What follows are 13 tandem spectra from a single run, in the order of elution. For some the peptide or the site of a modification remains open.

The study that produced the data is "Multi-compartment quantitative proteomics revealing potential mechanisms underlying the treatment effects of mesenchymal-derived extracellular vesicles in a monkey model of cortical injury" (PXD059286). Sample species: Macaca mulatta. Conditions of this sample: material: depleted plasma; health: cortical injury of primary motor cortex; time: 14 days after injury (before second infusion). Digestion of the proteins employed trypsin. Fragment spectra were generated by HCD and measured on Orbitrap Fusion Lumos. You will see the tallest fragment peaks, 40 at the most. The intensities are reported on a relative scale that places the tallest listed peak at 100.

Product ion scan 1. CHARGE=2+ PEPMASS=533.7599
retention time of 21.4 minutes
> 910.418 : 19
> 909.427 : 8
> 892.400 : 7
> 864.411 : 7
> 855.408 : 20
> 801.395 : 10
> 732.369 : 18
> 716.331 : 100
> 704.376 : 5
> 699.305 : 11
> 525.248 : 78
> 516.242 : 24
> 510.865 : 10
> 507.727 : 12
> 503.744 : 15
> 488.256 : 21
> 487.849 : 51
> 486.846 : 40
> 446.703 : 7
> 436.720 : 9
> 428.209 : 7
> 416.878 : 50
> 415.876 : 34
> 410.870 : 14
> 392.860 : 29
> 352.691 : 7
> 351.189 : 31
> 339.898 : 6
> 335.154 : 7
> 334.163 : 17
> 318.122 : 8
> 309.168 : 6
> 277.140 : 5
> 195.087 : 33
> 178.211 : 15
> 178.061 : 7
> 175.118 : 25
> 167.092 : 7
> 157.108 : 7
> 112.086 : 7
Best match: GHRPFHC[+57.0215]R (0.98)
Peak labels: immonium R-NH3 at 112.086, y1-H2O at 157.108, a2 at 167.092, y1 at 175.118, b2 at 195.087, y2-NH3 at 318.122, b3-NH3 at 334.163, y2 at 335.154, b3 at 351.189, y6-NH3++ at 428.209, y6++ at 436.720, b7++ at 446.703, p-NH3++ at 525.248, y5-NH3 at 699.305, a6 at 704.376, y5 at 716.331, b6 at 732.369, y6-NH3 at 855.408, a7 at 864.411, b7 at 892.400

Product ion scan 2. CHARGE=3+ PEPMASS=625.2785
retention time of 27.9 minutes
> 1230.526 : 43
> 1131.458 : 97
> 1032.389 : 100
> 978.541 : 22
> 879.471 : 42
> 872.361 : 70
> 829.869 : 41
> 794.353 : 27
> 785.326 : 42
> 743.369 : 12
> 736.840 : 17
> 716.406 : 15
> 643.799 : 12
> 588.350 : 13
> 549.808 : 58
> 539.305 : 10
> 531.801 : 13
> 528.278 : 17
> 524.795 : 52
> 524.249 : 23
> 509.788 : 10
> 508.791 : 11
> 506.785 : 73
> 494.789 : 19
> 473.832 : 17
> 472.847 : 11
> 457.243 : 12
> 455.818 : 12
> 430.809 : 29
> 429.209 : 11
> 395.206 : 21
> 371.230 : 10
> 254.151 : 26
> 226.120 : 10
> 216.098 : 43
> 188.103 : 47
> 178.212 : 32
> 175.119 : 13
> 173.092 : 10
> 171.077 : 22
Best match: NTADNKVVC[+57.0215]SC[+57.0215]TEGYR (0.99)
Peak labels: internal TA at 173.092, y1 at 175.119, a2 at 188.103, b2 at 216.098, y3 at 395.206, internal ADNK at 429.209, internal DNKV at 457.243, y4 at 524.249, y12++ at 736.840, b7 at 743.369, y6 at 785.326, y13++ at 794.353, y14++ at 829.869, y7 at 872.361, y8 at 1032.389, y9 at 1131.458, y10 at 1230.526

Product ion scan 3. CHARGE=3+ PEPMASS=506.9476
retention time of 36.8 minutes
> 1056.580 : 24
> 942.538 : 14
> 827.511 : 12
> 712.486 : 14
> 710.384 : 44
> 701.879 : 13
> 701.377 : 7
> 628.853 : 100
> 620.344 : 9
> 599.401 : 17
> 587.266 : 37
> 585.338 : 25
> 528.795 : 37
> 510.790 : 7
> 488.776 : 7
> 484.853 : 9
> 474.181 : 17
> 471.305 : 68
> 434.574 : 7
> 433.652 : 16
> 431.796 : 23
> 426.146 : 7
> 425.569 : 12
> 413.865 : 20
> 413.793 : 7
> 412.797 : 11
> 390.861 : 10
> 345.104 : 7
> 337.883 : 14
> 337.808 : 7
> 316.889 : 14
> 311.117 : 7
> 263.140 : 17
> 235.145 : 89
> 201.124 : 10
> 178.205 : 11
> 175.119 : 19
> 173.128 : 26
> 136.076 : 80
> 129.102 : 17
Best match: VYSLNDDLKPAKR (0.99)
Peak labels: immonium Y at 136.076, internal SL-CO at 173.128, y1 at 175.119, internal SL at 201.124, a2 at 235.145, b2 at 263.140, internal NDD at 345.104, y4 at 471.305, y9++ at 528.795, y10++ at 585.338, y5 at 599.401, y11-NH3++ at 620.344, y11++ at 628.853, y12-H2O++ at 701.377, y12++ at 710.384, y6 at 712.486, y7 at 827.511, y8 at 942.538, y9 at 1056.580

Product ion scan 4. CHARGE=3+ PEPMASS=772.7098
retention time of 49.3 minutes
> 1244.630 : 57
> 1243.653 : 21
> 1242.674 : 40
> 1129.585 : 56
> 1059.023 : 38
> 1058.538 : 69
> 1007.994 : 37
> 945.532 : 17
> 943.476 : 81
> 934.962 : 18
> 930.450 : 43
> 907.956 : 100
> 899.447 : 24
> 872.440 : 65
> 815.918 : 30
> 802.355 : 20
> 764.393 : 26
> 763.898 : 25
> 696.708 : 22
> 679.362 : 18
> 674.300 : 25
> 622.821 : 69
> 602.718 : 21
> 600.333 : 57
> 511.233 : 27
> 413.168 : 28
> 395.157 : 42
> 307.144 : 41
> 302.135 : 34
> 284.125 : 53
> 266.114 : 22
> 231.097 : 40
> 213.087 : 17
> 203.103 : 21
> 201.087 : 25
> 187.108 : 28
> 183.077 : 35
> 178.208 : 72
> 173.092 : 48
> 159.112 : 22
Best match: EATEAANC[+57.0215]NLLAKKQYGFC[+57.0215]K (0.99)
Peak labels: a2 at 173.092, b2-H2O at 183.077, b2 at 201.087, internal TE-CO at 203.103, internal TE-H2O at 213.087, internal TE at 231.097, b3-H2O at 284.125, b3 at 302.135, y2 at 307.144, b4-H2O at 413.168, y4 at 511.233, y5 at 674.300, y6 at 802.355, y14++ at 872.440, y15-NH3++ at 899.447, y15++ at 907.956, y7 at 930.450, y16-NH3++ at 934.962, y16++ at 943.476, y17++ at 1007.994, y8 at 1058.538, y9 at 1129.585, y10 at 1242.674

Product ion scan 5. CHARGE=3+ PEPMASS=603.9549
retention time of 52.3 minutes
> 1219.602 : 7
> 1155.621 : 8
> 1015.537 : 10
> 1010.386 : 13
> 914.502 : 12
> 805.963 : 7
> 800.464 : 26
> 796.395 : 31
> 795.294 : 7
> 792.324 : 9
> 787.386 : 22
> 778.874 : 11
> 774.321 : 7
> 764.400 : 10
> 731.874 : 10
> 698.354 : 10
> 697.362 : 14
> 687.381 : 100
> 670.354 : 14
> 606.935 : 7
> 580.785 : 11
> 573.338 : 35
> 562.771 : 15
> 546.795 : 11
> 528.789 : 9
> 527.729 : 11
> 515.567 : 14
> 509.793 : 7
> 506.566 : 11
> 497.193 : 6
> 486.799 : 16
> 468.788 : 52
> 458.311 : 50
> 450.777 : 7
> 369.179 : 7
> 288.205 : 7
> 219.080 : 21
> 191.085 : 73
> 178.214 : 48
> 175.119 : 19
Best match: SMEDKGM[+15.9949]TNINDGLLR (0.99)
Peak labels: y1 at 175.119, a2 at 191.085, b2 at 219.080, y2 at 288.205, y4 at 458.311, b9-NH3++ at 497.193, y5 at 573.338, y6-NH3 at 670.354, y6 at 687.381, y13++ at 731.874, y14-H2O++ at 787.386, b7 at 795.294, y14++ at 796.395, y7 at 800.464, y8 at 914.502, b9 at 1010.386, y9 at 1015.537, y11-CH4SO at 1155.621, y11 at 1219.602

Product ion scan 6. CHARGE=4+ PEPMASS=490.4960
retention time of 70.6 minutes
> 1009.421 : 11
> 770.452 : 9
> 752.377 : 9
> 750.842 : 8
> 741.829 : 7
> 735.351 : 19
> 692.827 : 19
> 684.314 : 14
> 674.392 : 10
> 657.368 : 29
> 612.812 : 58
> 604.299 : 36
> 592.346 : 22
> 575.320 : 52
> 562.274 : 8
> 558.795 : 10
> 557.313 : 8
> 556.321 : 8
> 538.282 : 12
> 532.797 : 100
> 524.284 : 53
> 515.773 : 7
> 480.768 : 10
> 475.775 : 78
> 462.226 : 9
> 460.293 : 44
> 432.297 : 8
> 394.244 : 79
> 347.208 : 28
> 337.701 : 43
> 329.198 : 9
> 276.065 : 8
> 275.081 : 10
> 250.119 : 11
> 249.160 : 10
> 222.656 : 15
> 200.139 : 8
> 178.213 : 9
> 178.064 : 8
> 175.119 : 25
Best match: KAFLDC[+57.0215]C[+57.0215]NYITELRR (0.99)
Peak labels: y1 at 175.119, b2 at 200.139, y3++ at 222.656, internal C[+57.0215]N at 275.081, internal DC[+57.0215] at 276.065, b3-H2O at 329.198, y5++ at 337.701, b3 at 347.208, y6++ at 394.244, a4 at 432.297, b4 at 460.293, y10+++ at 462.226, y7++ at 475.775, y8-NH3++ at 524.284, y8++ at 532.797, y4-NH3 at 556.321, b5-H2O at 557.313, b5 at 575.320, y9-NH3++ at 604.299, y9++ at 612.812, y5-NH3 at 657.368, y5 at 674.392, y10-NH3++ at 684.314, y10++ at 692.827, b6 at 735.351, y11-NH3++ at 741.829, y6-NH3 at 770.452, b8 at 1009.421

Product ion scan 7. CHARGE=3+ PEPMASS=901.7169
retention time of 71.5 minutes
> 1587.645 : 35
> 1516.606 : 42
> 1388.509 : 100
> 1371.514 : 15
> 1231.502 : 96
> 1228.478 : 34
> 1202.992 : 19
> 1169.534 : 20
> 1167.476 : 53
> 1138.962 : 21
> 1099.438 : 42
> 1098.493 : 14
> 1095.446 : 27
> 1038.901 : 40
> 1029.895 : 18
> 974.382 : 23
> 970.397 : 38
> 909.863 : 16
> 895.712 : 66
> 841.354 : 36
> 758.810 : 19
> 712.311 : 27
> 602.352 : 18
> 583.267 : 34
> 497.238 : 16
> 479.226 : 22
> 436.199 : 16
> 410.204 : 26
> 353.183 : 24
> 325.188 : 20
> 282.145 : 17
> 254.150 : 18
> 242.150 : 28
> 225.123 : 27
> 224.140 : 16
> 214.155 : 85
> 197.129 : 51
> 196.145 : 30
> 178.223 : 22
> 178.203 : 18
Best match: QLGAGSIEEC[+57.0215]AAKC[+57.0215]EEEEEFTC[+57.0215]R (0.99)
Peak labels: a2 at 214.155, b2-H2O at 224.140, b2-NH3 at 225.123, b2 at 242.150, b3-NH3 at 282.145, b4-NH3 at 353.183, b5-NH3 at 410.204, y3 at 436.199, b6-NH3 at 497.238, y4 at 583.267, y5 at 712.311, y11++ at 758.810, y6 at 841.354, p-H2O+++ at 895.712, y14++ at 909.863, y7 at 970.397, y15++ at 974.382, y16-H2O++ at 1029.895, y16++ at 1038.901, y17++ at 1095.446, b11-H2O at 1098.493, y8 at 1099.438, y18++ at 1138.962, y19++ at 1167.476, b12-H2O at 1169.534, y20++ at 1202.992, y9 at 1228.478, y21++ at 1231.502, y10 at 1388.509, y11 at 1516.606, y12 at 1587.645

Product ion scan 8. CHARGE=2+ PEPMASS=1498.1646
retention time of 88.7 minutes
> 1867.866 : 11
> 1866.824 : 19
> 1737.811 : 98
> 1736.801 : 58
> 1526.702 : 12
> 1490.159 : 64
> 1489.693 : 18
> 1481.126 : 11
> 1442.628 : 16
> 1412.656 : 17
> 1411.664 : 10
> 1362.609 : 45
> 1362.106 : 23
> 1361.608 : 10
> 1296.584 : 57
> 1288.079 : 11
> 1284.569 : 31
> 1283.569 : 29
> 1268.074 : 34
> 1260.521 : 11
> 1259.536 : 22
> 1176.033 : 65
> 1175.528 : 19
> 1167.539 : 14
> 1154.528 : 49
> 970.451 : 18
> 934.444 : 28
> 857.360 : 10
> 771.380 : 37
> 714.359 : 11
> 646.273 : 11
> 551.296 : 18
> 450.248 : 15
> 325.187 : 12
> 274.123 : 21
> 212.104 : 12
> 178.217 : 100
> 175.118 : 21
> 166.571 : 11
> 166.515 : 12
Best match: LC[+57.0215]MGPSPNLC[+57.0215]EPNNKEGYYGYTGAFR (0.99)
Peak labels: y1 at 175.118, b2 at 274.123, internal PNL at 325.187, y4 at 450.248, y5 at 551.296, b6 at 646.273, y6 at 714.359, y7 at 771.380, b8 at 857.360, y8 at 934.444, b9 at 970.451, y10 at 1154.528, y20++ at 1175.528, b11 at 1259.536, y11 at 1283.569, y11 13C at 1284.569, y24++ at 1361.608, y24++ 13C at 1362.106, y24++ 13C2 at 1362.609, y12 at 1411.664, y15 at 1736.801, y15 13C at 1737.811

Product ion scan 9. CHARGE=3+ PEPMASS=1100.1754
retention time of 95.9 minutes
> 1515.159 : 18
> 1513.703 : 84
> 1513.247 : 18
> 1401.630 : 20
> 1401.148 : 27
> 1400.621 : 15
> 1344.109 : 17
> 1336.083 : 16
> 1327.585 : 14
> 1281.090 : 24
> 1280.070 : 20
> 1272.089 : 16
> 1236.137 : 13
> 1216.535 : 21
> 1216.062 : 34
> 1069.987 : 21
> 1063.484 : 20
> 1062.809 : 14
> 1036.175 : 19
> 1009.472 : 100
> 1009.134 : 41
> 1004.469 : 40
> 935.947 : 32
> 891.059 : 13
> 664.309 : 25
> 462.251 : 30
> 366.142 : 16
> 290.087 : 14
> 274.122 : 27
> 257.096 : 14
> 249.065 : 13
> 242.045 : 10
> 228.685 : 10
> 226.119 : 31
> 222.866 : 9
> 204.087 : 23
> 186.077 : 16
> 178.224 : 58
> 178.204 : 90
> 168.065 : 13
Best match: IC[+57.0215]PQLQQYEMHGPEGLRVGYYDSDVMGR (0.90)
Peak labels: b2 at 274.122, y4 at 462.251, y6 at 664.309, y17++ at 935.947, y18++ at 1004.469, y26+++ at 1009.134, y26+++ 13C at 1009.472, y19++ at 1069.987, y21++ at 1216.062, y22++ at 1280.070, y23++ at 1344.109, y24++ at 1400.621, y13-NH3 at 1513.703

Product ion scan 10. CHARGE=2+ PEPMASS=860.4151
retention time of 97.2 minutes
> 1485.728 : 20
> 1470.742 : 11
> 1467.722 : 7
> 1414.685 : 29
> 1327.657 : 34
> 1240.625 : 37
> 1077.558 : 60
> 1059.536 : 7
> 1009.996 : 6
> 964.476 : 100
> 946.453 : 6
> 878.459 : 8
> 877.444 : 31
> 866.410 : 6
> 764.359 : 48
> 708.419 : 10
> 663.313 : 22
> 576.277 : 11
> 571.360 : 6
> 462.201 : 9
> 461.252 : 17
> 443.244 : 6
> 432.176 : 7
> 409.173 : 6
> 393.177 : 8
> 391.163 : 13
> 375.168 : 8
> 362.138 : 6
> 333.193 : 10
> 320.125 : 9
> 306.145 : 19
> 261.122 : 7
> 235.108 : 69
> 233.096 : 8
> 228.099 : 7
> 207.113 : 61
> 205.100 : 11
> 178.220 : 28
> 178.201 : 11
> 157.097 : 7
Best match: YAASSYLSLTSDQWK (0.99)
Peak labels: a2 at 207.113, b2 at 235.108, b3 at 306.145, y2 at 333.193, b4-H2O at 375.168, b4 at 393.177, internal ASSY at 409.173, internal TSDQ at 432.176, y3-H2O at 443.244, y3 at 461.252, b5-H2O at 462.201, y4 at 576.277, y5 at 663.313, y6 at 764.359, y7 at 877.444, y8 at 964.476, y9 at 1077.558, y10 at 1240.625, y11 at 1327.657, y12 at 1414.685, y13-H2O at 1467.722, y13 at 1485.728
Another precursor seems to contribute: TMEAQPYSTVGNSNNYLHLSVPR/3 at m/z 860.08, with b2 at 233.096, b3 at 362.138, y5 at 571.360, y6 at 708.419, y13 at 1470.742

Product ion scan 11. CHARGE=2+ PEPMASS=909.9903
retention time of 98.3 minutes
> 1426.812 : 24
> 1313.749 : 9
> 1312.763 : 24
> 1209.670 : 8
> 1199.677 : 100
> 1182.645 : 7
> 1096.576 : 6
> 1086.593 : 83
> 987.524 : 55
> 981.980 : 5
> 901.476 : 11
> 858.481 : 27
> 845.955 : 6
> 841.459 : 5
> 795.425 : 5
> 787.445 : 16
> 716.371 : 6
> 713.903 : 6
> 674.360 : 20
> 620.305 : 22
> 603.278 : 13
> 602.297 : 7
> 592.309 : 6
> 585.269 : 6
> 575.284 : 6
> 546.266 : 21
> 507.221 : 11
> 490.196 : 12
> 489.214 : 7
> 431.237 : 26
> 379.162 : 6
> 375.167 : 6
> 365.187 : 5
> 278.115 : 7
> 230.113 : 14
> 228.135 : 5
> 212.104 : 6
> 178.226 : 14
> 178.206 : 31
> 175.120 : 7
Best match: GATYNIIVEALKDQQR (0.99)
Peak labels: y1 at 175.120, b3-H2O at 212.104, internal NI at 228.135, b3 at 230.113, internal YN at 278.115, b4-H2O at 375.167, internal TYN at 379.162, y3 at 431.237, b5-H2O at 489.214, b5-NH3 at 490.196, b5 at 507.221, y4 at 546.266, a6 at 592.309, b6-H2O at 602.297, b6-NH3 at 603.278, b6 at 620.305, y5 at 674.360, y12++ at 713.903, y6 at 787.445, y7-NH3 at 841.459, y14++ at 845.955, y7 at 858.481, p-NH3++ at 901.476, y8 at 987.524, y9 at 1086.593, y10-NH3 at 1182.645, y10 at 1199.677, y11 at 1312.763, y12 at 1426.812

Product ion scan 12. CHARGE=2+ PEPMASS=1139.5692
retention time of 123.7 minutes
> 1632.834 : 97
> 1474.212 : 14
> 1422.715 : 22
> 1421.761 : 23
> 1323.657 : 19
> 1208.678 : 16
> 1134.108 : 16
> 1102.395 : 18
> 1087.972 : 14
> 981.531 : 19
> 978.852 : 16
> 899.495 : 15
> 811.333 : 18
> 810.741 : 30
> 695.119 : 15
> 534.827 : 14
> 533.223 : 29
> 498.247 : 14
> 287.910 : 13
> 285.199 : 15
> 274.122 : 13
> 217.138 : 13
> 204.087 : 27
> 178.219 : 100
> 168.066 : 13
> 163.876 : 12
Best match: LMQC[+57.0215]LPNPEDVKMALEVYK (0.60)
Peak labels: a2 at 217.138, b4 at 533.223, y8 at 981.531, y12 at 1421.761, y14 at 1632.834

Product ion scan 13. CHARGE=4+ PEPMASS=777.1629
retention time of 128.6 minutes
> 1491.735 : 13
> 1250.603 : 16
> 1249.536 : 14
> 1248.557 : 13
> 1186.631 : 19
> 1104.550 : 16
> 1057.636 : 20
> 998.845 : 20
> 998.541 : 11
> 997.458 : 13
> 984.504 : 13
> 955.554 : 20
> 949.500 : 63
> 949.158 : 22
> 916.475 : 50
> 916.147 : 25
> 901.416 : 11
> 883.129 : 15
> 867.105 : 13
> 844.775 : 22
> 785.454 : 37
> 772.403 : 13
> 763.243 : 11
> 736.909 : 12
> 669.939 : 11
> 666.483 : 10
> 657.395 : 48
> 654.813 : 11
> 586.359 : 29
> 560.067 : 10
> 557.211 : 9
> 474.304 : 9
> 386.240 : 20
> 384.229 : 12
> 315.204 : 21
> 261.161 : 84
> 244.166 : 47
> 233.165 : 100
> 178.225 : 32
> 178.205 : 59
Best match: LFVTNGERMPFSEVKALC[+57.0215]AGLQATVAAPK (0.90)
Peak labels: a2 at 233.165, y2 at 244.166, b2 at 261.161, y3 at 315.204, y8-H2O++ at 384.229, y4 at 386.240, y6 at 586.359, y7 at 657.395, y8 at 785.454, y26+++ at 916.147, y26+++ 13C at 916.475, y27+++ at 949.158, y27+++ 13C at 949.500, y10 at 955.554, b20++ at 1104.550, y12 at 1186.631